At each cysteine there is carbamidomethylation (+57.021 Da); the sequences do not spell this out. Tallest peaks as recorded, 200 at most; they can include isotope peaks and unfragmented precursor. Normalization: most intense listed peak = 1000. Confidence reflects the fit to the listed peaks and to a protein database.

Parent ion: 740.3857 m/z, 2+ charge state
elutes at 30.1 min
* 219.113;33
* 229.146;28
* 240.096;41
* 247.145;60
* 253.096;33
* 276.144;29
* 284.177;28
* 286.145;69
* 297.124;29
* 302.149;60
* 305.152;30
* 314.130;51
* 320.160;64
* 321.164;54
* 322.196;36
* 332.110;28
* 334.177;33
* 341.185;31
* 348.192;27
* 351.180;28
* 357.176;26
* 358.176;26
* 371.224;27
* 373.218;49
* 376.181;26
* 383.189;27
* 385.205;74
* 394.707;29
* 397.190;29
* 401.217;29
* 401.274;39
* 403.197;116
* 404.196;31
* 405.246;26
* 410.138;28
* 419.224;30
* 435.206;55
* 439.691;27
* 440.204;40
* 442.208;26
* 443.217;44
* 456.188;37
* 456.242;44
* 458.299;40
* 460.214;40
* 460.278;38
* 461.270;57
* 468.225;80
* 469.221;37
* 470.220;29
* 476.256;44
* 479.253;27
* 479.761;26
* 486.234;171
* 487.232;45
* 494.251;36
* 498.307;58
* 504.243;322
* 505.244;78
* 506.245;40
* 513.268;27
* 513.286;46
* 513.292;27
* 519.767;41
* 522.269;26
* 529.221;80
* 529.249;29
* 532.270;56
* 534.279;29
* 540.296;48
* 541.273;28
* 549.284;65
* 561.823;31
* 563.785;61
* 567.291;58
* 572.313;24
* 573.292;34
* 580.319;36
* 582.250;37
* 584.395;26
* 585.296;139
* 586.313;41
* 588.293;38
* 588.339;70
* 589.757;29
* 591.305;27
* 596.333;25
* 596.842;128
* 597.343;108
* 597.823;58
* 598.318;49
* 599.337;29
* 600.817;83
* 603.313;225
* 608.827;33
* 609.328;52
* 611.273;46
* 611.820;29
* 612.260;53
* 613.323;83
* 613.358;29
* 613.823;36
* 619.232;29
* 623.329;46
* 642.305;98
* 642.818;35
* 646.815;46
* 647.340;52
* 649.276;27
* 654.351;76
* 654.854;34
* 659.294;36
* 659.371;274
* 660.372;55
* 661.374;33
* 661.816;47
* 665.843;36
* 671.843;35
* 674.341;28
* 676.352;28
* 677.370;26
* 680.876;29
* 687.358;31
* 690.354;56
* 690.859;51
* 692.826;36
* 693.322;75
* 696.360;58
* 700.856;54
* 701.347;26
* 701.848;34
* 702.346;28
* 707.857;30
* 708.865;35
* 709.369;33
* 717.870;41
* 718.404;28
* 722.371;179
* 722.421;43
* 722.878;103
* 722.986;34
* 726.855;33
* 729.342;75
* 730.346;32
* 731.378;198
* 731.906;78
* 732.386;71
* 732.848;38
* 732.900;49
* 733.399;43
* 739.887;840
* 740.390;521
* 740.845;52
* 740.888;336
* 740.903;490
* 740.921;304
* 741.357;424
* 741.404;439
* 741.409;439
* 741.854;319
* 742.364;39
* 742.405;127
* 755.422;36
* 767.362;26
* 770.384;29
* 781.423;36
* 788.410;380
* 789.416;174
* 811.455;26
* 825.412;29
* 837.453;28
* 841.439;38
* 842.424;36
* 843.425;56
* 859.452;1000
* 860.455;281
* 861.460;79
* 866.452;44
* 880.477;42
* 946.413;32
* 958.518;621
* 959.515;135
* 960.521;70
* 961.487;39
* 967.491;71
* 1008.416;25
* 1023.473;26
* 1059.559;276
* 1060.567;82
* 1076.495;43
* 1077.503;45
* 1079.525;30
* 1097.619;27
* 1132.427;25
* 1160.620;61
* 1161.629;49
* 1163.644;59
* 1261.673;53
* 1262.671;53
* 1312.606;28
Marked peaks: 460.278 is y(4), 588.339 is y(5), 659.371 is y(6), 788.410 is y(7), 394.707 is y(7)++, 859.452 is y(8), 958.518 is y(9), 479.761 is y(9)++, 1059.559 is y(10), 1160.620 is y(11), 1261.673 is y(12), 219.113 is b(2), 320.160 is b(3), 841.439 is y(8)-H2O, 842.424 is y(8)-NH3, 696.360 is y(13)-NH3++, 302.149 is b(3)-H2O, 403.197 is b(4)-H2O, 504.243 is b(5)-H2O, 603.313 is b(6)-H2O, 674.341 is b(7)-H2O, 731.378 is p-H2O++, 740.390 is p++, 404.196 is b(4)-H2O isotope, 505.244 is b(5)-H2O isotope, 506.245 is b(5)-H2O 2nd isotope, 660.372 is y(6) isotope, 661.374 is y(6) 2nd isotope, 740.888 is p++ isotope, 789.416 is y(7) isotope, 860.455 is y(8) isotope, 861.460 is y(8) 2nd isotope, 959.515 is y(9) isotope, 960.521 is y(9) 2nd isotope, 1060.567 is y(10) isotope, 1161.629 is y(11) isotope, 1262.671 is y(12) isotope
Proposed peptide: AFTTTVAEAQELAK
Estimated confidence: 99%
Formula: C65H106N16O23
Theoretical neutral mass: 1478.7617 Da
Mass error: -3.3 ppm
Matched intensity: 37%
Cleavages seen: 9 of 13
Neutral mass: 1478.757 Da

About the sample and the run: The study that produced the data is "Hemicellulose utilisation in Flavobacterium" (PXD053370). The sample material stems from Flavobacterium sp. F52. Conditions of this sample: strain: DSM2064 (UW101); material: whole cells; medium: minimal A medium with xyloglucan. Cleavage enzyme: trypsin. Mass spectrometer used: Orbitrap Fusion.